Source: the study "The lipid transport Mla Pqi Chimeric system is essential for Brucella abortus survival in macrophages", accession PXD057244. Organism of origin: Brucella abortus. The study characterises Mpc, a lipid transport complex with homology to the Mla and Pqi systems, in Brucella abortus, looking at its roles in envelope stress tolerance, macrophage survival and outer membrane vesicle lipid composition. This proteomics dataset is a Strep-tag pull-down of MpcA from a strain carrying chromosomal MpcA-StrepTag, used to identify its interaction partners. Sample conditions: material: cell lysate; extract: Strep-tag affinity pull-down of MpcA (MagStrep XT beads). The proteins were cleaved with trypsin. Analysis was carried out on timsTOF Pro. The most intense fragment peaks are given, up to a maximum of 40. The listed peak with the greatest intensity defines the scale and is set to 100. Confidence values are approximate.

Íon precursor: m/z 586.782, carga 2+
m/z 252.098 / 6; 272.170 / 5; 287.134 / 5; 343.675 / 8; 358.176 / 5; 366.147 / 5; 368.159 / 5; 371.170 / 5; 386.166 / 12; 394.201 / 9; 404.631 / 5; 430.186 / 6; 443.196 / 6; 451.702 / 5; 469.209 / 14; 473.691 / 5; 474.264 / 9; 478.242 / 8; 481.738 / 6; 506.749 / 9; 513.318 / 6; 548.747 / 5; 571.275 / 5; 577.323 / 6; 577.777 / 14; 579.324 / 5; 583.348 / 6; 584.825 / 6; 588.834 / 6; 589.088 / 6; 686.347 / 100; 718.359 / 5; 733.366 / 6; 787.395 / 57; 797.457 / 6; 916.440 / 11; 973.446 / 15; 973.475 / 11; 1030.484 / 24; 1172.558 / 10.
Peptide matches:
1. AAGGETPDLDAR - 99%
Matched intensity: 65%
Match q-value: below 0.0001
Source protein: Release factor glutamine methyltransferase (hemK, Q57B23)
Location: 17-28
Order not shown by the fragments: P7-D8, L9-R12
Assignments: {"474.264": "y4", "686.347": "y6", "343.675": "y6^2+", "787.395": "y7", "394.201": "y7^2+", "916.440": "y8", "973.446": "y9", "1030.484": "y10", "386.166": "b5", "571.275": "y5-H2O", "368.159": "b5-H2O", "469.209": "b6-H2O", "577.777": "precursor-H2O^2+", "1172.558": "precursor"}